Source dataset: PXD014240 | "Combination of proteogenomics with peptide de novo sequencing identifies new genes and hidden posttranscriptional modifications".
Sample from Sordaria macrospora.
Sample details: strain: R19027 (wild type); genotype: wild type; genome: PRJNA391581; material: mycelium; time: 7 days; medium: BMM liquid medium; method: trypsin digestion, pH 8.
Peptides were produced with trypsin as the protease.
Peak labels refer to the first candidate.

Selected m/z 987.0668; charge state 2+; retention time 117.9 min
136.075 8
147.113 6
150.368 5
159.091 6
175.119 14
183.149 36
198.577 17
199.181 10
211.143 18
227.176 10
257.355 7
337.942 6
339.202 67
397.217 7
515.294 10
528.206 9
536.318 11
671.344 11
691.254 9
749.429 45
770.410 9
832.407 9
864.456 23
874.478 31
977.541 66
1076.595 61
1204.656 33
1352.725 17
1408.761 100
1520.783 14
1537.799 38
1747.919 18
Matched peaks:
- y1, 175.119
- y4, 536.318
- y6, 749.429
- y7, 864.456
- y8, 977.541
- y9, 1076.595
- y10, 1204.656
- y12, 1408.761
- b2, 227.176
- a2, 199.181
- int(LP-28), 183.149
- int(LP), 211.143
- int(PLQ), 339.202
Possible identities: {"LLPLQGFQVLDNVFTLR": 0.99}
Modifications: none
Explained intensity: 67%
Bonds covered: 9 of 16
Protein's organism: Sordaria macrospora